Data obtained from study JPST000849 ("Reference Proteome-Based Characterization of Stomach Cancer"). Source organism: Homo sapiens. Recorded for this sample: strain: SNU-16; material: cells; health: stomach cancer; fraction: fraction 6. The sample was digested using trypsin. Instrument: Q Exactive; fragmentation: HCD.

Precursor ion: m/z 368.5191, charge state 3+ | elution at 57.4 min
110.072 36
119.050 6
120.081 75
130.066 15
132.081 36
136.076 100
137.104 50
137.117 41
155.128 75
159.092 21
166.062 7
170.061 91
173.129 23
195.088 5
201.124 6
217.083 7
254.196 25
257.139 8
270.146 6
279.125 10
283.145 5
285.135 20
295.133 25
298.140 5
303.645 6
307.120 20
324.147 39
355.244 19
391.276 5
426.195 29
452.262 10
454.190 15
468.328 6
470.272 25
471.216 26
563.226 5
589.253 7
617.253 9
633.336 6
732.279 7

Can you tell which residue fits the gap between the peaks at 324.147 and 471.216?
That is a gap of 147.069, so it matches phenylalanine (F) (residue mass 147.068).

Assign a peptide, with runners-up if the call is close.
WHFYDTVK(+8.01) (0.99)

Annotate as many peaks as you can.
110.072 [immonium H], 120.081 [immonium F], 136.076 [immonium Y], 137.117 [y1-H2O+], 155.128 [y1+], 159.092 [immonium W], 173.129 [internal TV-CO], 201.124 [internal TV], 217.083 [internal DT], 254.196 [y2+], 257.139 [internal HF-CO], 285.135 [internal HF], 324.147 [b2+], 355.244 [y3+], 452.262 [y4-H2O+], 470.272 [y4+], 471.216 [b3+], 563.226 [internal HFYD], 633.336 [y5+]